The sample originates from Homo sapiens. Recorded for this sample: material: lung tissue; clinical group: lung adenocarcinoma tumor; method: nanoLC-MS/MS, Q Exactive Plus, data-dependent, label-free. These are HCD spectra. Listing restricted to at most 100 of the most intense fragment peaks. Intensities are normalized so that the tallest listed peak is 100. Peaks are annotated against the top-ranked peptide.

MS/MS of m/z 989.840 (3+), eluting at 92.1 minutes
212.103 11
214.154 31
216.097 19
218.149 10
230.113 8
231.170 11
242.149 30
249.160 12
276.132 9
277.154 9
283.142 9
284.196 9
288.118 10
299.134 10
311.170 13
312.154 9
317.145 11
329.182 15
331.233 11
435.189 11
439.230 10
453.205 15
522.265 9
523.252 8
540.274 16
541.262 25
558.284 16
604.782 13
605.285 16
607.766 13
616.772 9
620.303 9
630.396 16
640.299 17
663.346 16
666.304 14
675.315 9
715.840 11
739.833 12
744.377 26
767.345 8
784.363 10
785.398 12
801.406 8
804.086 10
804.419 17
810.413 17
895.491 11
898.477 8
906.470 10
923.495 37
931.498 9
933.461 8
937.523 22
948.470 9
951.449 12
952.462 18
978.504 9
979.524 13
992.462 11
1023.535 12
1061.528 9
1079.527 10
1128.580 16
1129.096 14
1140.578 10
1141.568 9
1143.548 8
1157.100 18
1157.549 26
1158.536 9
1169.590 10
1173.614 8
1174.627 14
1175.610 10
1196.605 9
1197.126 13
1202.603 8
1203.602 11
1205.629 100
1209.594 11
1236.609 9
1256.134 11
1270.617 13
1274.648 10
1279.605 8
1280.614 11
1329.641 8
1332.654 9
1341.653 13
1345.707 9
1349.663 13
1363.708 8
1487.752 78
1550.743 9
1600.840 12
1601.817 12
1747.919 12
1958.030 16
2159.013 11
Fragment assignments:
y_2 +AK	218.149
y_3 +L	331.233
y_5 +WL	630.396
y_7 +WD	931.498
y_9 +DK	1174.627
y_12 +PTD	1487.752
y_12++	744.377
y_13 +L	1600.840
y_14 +F	1747.919
y_16 +PI	1958.030
y_16++	979.524
y_19++ +PNS	1128.580
y_20++ +G	1157.100
y_21++ +P	1205.629
y_22++ +T	1256.134
y_24++ +SQ	1363.708
b_2 +QL	242.149
b_3 +S	329.182
b_5 +QT	558.284
b_21++	1169.590
y_21-H2O++	1196.605
y_21-NH3++	1197.126
b_3-H2O	311.170
b_3-NH3	312.154
b_4-H2O	439.230
b_5-H2O	540.274
b_5-NH3	541.262
b_10-H2O	992.462
b_12-H2O	1202.603
b_12-NH3	1203.602
b_13-H2O	1349.663
a_2	214.154
internal PN	212.103
internal SQ	216.097
internal QT	230.113
internal PNS	299.134
internal SQT	317.145
internal PGPNS	453.205
Candidate peptides:
1. QLSQTPGPNSPIFLPTDDKWDWLLAK | 99%
Mods: none
Calculated mass: 2966.5178 Da
Explained intensity: 49%
Backbone bonds with an ion: 15 of 25
From protein: Polyunsaturated fatty acid lipoxygenase ALOX15B (ALOX15B, O15296)
Protein positions: 332-357
Protein's organism: Homo sapiens
Order not fixed by the main ion series: Q1-L2, P8-S10, P11-I12, P15-D17, D18-K19, W20-D21, W22-L23, A25-K26